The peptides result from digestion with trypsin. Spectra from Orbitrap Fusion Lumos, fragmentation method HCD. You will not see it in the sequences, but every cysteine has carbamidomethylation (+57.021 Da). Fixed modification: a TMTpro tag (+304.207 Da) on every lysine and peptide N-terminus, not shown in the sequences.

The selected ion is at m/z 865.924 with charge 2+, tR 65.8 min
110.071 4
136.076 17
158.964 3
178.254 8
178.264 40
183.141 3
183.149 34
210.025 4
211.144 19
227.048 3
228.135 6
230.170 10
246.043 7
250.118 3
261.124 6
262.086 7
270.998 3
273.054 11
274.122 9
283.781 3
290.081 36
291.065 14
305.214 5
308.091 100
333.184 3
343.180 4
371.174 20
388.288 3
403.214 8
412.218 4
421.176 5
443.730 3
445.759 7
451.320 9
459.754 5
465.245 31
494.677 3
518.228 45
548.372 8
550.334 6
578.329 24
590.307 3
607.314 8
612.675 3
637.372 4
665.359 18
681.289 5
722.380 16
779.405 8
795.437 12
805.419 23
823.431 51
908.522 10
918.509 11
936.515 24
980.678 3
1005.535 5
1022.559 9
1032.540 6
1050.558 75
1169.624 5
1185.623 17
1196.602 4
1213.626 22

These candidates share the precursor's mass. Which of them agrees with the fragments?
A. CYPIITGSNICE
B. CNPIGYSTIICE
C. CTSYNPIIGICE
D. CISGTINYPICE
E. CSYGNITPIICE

Choice D, CISGTINYPICE. Matches among the b and y ions: 3 for A, 3 for B, 3 for C, 12 for D and 3 for E.

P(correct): 0.99
Fragment ions: 308.091 y2 +CE | 421.176 y3 +I | 518.228 y4 +P | 681.289 y5 +Y | 465.245 b1 +C | 578.329 b2 +I | 665.359 b3 +S | 722.380 b4 +G | 823.431 b5 +T | 936.515 b6 +I | 1050.558 b7 +N | 1213.626 b8 +Y | 290.081 y2-H2O | 805.419 b5-H2O | 918.509 b6-H2O | 1032.540 b7-H2O | 1196.602 b8-NH3 | 550.334 a2 | 637.372 a3 | 795.437 a5 | 908.522 a6 | 1022.559 a7 | 1185.623 a8 | 183.149 int. PI-CO | 211.144 int. PI | 228.135 int. IN | 261.124 int. YP | 274.122 int. IC | 371.174 int. PIC | 136.076 imm(Y) | 305.214 cleaved tag